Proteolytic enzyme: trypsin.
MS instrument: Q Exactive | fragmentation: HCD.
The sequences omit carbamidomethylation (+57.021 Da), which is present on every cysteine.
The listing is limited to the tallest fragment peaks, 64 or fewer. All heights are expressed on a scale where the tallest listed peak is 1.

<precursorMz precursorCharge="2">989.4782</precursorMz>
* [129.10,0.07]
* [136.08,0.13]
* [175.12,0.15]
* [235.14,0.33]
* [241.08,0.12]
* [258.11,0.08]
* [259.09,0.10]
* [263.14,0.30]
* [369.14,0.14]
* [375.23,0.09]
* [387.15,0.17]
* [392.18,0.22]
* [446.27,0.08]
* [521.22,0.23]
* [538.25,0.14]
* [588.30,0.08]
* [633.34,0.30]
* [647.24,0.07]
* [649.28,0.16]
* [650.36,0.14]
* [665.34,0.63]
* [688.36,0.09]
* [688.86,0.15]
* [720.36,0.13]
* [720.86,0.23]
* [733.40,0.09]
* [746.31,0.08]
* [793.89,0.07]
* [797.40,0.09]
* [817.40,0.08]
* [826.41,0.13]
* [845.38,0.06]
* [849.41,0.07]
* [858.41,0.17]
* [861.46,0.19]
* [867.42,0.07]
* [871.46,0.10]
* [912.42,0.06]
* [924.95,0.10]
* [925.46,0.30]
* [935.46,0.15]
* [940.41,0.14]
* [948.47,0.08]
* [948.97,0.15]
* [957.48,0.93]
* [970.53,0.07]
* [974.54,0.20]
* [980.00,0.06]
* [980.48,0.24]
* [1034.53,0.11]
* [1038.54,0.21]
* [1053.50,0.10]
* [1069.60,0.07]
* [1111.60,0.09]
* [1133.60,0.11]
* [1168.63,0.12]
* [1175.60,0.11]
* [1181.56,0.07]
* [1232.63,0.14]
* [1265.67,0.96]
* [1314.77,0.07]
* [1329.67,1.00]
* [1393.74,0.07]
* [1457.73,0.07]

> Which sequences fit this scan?
#1 YVEEQPGHLQM(+15.99)GFASIR [0.99]

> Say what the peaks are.
- 136.08: imm. Y
- 175.12: y(1)
- 235.14: a(2)
- 241.08: internal EE-H2O
- 258.11: internal EQ
- 259.09: internal EE
- 263.14: b(2)
- 369.14: internal EEQ-H2O
- 375.23: y(3)
- 387.15: internal EEQ
- 392.18: b(3)
- 446.27: y(4)
- 521.22: b(4)
- 588.30: y(10)++
- 633.34: y(6)-NH3
- 649.28: b(5)
- 650.36: y(6)
- 665.34: y(12)++
- 720.36: y(13)-H2O++
- 720.86: y(13)-NH3++
- 733.40: y(7)-CH4SO
- 793.89: y(14)++
- 797.40: y(7)
- 826.41: y(15)-CH4SO++
- 849.41: y(15)-H2O++
- 858.41: y(15)++
- 861.46: y(8)-CH4SO
- 912.42: a(8)
- 925.46: y(8)
- 940.41: b(8)
- 957.48: precursor-CH4SO++
- 974.54: y(9)-CH4SO
- 1038.54: y(9)
- 1053.50: b(9)
- 1111.60: y(10)-CH4SO
- 1168.63: y(11)-CH4SO
- 1175.60: y(10)
- 1181.56: b(10)
- 1265.67: y(12)-CH4SO
- 1329.67: y(12)
- 1393.74: y(13)-CH4SO
- 1457.73: y(13)

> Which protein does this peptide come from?
MICOS complex subunit MIC27 (APOOL, Q6UXV4), residues 53 to 69.

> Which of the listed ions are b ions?
b2, b3, b4, b5, b8, b9 and b10.